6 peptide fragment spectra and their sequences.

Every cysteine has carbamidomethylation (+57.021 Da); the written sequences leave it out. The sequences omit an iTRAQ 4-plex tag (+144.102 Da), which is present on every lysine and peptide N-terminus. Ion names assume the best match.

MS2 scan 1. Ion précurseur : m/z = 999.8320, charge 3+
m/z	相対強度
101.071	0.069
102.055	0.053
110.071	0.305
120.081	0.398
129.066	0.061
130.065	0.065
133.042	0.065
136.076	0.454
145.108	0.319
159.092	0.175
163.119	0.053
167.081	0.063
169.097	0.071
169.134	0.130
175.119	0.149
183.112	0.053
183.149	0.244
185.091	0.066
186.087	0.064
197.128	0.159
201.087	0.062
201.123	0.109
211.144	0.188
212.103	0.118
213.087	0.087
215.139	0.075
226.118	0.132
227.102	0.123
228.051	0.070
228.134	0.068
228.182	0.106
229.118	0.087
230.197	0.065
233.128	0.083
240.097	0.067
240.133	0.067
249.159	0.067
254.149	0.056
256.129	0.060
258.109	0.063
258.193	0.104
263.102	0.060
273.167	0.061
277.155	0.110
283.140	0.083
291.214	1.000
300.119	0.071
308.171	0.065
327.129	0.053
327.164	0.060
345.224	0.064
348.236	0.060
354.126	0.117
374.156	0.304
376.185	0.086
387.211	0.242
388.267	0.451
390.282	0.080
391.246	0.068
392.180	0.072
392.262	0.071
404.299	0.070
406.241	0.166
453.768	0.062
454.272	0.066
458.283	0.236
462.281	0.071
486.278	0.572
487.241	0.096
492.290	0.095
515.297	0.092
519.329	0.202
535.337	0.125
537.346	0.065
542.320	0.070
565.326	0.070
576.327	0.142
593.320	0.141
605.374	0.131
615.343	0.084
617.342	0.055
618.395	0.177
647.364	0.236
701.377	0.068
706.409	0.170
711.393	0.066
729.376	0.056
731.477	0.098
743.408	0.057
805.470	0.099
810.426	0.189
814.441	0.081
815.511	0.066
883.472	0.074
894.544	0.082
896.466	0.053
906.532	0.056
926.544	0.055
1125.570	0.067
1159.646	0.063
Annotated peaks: 291.21 (y1 +K), 406.24 (y2 +D), 519.33 (y3 +L), 618.40 (y4 +V), 731.48 (y5 +L), 894.54 (y6 +Y), 273.17 (b1 +Q), 387.21 (b2 +N), 486.28 (b3 +V), 711.39 (b5 +PQ), 896.47 (b7 +GQ), 565.33 (b4-H2O), 458.28 (a3), 283.14 (internal-PQG), 376.19 (internal-IFD), 392.18 (internal-DLY), 101.07 (imm. Q), 120.08 (imm. F), 133.04 (imm. C(cam)), 136.08 (imm. Y), 145.11 (tag ion)
Candidate: QNVPQGQSGDDCQGIFDLYLVLDK, 90%

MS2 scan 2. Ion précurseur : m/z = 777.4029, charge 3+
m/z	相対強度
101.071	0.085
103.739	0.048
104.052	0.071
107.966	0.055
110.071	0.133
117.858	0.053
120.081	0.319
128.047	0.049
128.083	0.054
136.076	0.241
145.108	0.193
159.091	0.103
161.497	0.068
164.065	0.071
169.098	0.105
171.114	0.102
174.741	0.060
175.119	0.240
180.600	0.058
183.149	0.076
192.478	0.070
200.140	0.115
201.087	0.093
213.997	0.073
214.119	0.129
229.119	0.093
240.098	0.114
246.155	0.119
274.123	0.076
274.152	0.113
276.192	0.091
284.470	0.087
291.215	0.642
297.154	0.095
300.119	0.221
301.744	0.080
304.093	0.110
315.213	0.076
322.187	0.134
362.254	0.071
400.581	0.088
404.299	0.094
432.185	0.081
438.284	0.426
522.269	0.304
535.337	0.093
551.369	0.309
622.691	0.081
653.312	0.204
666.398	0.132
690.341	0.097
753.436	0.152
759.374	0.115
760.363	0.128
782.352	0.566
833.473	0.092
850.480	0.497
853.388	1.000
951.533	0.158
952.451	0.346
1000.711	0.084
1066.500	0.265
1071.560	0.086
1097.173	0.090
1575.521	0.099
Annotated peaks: 291.22 (y1 +K), 438.28 (y2 +F), 551.37 (y3 +L), 276.19 (y3^2), 666.40 (y4 +D), 753.44 (y5 +S), 850.48 (y6 +P), 951.53 (y7 +T), 522.27 (b3 +FTE), 653.31 (b4 +M), 782.35 (b5 +E), 853.39 (b6 +A), 952.45 (b7 +V), 1066.50 (b8 +N), 171.11 (internal-AV), 201.09 (internal-EA), 214.12 (internal-VN), 229.12 (internal-DL), 300.12 (internal-PSD), 104.05 (imm. M), 120.08 (imm. F), 145.11 (tag ion)
Candidate: FTEMEAVNIAETPSDLFK, 90%

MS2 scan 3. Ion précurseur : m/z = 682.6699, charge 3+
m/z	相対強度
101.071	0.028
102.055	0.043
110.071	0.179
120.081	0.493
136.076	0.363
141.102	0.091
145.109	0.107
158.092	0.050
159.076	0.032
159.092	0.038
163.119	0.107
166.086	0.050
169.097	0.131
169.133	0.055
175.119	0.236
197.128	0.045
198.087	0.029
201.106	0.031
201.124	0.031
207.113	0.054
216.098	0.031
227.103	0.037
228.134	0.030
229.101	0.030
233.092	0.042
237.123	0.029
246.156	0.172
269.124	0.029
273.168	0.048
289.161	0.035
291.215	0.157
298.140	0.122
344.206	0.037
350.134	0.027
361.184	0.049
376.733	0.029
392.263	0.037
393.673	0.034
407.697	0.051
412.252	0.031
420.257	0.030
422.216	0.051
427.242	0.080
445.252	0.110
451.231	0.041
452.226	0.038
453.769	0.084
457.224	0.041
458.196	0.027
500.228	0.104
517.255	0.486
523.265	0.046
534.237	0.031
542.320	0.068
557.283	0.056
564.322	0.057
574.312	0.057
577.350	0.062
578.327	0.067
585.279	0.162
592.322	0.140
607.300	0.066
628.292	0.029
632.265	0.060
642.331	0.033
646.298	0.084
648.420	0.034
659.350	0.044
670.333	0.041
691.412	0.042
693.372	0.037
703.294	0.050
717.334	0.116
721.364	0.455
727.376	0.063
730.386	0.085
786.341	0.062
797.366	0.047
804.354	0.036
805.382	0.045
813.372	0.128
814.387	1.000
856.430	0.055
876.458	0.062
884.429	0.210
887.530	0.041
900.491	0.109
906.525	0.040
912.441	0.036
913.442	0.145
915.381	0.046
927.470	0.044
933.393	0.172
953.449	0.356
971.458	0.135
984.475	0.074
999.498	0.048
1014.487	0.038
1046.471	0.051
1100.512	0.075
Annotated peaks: 175.12 (y1 +R), 289.16 (y3 +GG), 517.26 (y5 +PM), 646.30 (y6 +E), 717.33 (y7 +A), 814.39 (y8 +P), 407.70 (y8^2), 927.47 (y9 +I), 273.17 (b1 +Q), 344.21 (b2 +A), 445.25 (b3 +T), 592.32 (b4 +F), 721.36 (b5 +E), 884.43 (b6 +Y), 971.46 (b7 +S), 158.09 (y1-NH3), 500.23 (y5-NH3), 628.29 (y6-H2O), 797.37 (y8-NH3), 427.24 (b3-H2O), 574.31 (b4-H2O), 953.45 (b7-H2O), 1100.51 (b8-H2O), 564.32 (a4), 693.37 (a5), 856.43 (a6), 141.10 (internal-PA-CO), 169.10 (internal-PA), 201.11 (internal-PM-CO), 227.10 (internal-EP), 229.10 (internal-PM), 298.14 (internal-PAE), 101.07 (imm. Q), 102.06 (imm. E), 120.08 (imm. F), 136.08 (imm. Y), 145.11 (tag ion)
Candidate: QATFEYSFIPAEPMGGR via the M+1 peak, 90%
Likely co-fragmented peptide: SGYAFVDYPDQNWAIR (3+), giving 452.23 (b3), 523.27 (b4), 670.33 (b5), 999.50 (y8)

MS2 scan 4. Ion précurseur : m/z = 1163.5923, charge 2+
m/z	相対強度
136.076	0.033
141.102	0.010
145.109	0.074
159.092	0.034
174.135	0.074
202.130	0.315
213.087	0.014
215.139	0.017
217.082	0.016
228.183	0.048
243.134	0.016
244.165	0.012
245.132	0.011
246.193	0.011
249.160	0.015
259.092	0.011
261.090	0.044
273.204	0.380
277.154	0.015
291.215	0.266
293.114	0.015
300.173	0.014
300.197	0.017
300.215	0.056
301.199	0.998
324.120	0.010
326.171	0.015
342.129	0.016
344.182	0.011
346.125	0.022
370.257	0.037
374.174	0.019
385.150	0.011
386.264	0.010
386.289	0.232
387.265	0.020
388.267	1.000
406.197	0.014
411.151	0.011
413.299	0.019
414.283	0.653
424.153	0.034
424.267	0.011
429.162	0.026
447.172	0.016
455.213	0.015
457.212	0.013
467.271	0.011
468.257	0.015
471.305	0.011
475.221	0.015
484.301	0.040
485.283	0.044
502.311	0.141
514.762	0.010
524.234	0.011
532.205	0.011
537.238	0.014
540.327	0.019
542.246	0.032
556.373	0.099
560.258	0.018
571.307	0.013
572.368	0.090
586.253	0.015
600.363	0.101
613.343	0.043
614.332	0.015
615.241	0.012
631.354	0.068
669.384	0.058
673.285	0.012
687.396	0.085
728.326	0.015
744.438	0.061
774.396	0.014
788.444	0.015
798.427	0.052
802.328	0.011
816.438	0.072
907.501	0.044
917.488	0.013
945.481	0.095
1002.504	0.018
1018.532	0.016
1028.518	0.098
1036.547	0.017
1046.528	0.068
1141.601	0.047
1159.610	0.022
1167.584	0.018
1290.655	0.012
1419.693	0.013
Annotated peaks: 291.22 (y1 +K), 388.27 (y2 +P), 502.31 (y3 +N), 631.35 (y4 +E), 744.44 (y5 +L), 907.50 (y6 +Y), 1036.55 (y7 +E), 1167.58 (y8 +M), 202.13 (b1 +G), 301.20 (b2 +V), 414.28 (b3 +I), 600.36 (b4 +W), 687.40 (b5 +S), 816.44 (b6 +E), 945.48 (b7 +E), 1046.53 (b8 +T), 1159.61 (b9 +L), 1290.66 (b10 +M), 1419.69 (b11 +E), 370.26 (y2-H2O), 484.30 (y3-H2O), 485.28 (y3-NH3), 613.34 (y4-H2O), 614.33 (y4-NH3), 1018.53 (y7-H2O), 669.38 (b5-H2O), 798.43 (b6-H2O), 1028.52 (b8-H2O), 1141.60 (b9-H2O), 174.14 (a1), 273.20 (a2), 386.29 (a3), 572.37 (a4), 788.44 (a6), 917.49 (a7), 215.14 (internal-TL), 217.08 (internal-SE), 243.13 (internal-LE), 245.13 (internal-LM), 249.16 (internal-YL-CO), 259.09 (internal-EE), 261.09 (internal-ME), 277.15 (internal-YL), 293.11 (internal-EY), 300.17 (internal-IW), 326.17 (internal-ETL-H2O), 344.18 (internal-ETL), 346.13 (internal-SEE), 374.17 (internal-LME), 406.20 (internal-EYL), 424.15 (internal-MEY), 447.17 (internal-SEET), 475.22 (internal-ETLM), 532.21 (internal-WSEE), 537.24 (internal-LMEY), 136.08 (imm. Y), 159.09 (imm. W), 145.11 (tag ion)
Candidate: GVIWSEETLMEYLENPK, 99%

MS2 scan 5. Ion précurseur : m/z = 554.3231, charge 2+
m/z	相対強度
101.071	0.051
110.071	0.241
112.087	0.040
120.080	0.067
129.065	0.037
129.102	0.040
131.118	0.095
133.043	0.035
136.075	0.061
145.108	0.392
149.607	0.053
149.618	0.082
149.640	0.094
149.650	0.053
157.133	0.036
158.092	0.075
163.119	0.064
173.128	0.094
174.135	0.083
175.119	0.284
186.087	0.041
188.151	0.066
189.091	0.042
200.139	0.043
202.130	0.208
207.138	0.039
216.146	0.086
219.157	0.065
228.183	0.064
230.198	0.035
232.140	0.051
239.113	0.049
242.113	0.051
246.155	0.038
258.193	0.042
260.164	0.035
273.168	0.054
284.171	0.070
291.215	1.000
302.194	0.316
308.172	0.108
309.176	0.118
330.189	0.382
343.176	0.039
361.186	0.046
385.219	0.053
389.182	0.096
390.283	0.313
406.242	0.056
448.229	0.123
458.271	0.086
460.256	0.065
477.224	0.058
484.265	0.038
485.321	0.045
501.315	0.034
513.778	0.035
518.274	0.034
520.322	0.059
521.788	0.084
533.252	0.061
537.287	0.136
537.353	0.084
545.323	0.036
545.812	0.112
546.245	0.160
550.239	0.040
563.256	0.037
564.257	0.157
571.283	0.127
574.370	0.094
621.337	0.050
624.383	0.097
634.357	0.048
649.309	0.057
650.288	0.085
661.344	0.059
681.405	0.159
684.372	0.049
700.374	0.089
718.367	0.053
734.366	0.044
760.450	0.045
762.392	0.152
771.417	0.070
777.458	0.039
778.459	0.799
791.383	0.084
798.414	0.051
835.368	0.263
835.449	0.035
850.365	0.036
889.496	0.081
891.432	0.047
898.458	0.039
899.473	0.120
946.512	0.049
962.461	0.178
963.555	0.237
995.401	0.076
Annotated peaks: 291.22 (y1 +K), 390.28 (y2 +V), 537.35 (y3 +F), 624.38 (y4 +S), 681.41 (y5 +G), 778.46 (y6 +P), 202.13 (b1 +G), 330.19 (b2 +Q), 484.27 (b4 +PG), 718.37 (b6 +SF), 520.32 (y3-NH3), 760.45 (y6-H2O), 889.50 (y7-NH3), 174.14 (a1), 302.19 (a2), 545.32 (precursor-H2O^2), 545.81 (precursor-NH3^2), 242.11 (internal-PGS), 389.18 (internal-PGSF), 101.07 (imm. Q), 120.08 (imm. F), 145.11 (tag ion)
Candidate: GQPGSFVK, 99%

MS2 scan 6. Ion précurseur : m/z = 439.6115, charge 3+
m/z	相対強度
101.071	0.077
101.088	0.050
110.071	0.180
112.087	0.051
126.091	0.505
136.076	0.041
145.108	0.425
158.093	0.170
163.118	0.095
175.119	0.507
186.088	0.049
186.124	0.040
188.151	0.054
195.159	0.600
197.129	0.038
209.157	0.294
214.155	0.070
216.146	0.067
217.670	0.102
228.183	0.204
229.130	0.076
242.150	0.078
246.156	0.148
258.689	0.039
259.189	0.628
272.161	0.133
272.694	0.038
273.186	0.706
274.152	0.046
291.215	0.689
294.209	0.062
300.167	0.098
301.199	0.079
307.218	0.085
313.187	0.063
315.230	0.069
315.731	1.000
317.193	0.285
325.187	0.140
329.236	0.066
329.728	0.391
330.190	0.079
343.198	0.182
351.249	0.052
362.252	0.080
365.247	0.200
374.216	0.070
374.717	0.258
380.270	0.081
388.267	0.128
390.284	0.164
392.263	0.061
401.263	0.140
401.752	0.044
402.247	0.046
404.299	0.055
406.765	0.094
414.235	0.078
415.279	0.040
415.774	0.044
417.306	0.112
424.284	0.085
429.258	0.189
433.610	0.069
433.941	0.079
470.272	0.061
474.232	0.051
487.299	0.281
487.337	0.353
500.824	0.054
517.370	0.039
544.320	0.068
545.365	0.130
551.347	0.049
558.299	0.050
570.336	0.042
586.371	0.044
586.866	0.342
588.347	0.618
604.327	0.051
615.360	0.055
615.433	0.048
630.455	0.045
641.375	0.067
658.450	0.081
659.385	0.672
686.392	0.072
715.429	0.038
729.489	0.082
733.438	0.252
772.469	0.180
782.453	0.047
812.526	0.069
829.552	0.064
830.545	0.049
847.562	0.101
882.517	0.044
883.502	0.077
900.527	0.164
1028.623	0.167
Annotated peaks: 291.22 (y1 +K), 390.28 (y2 +V), 487.34 (y3 +P), 380.27 (y4^2 +K), 551.35 (y7^2 +NVE), 216.15 (b1 +A), 330.19 (b2 +N), 429.26 (b3 +V), 558.30 (b4 +E), 188.15 (a1), 401.26 (a3), 433.61 (precursor-H2O^3), 433.94 (precursor-NH3^3), 145.11 (tag ion)
Candidate: ANVEKPVK, 90%

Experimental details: Material from Mus musculus was analysed. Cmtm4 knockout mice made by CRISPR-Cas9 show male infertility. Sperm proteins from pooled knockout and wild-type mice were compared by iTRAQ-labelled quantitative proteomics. Sample conditions: material: sperm; itraq mix: Cmtm4 knockout and wild type. The sample was digested using trypsin. The instrument used was Q Exactive.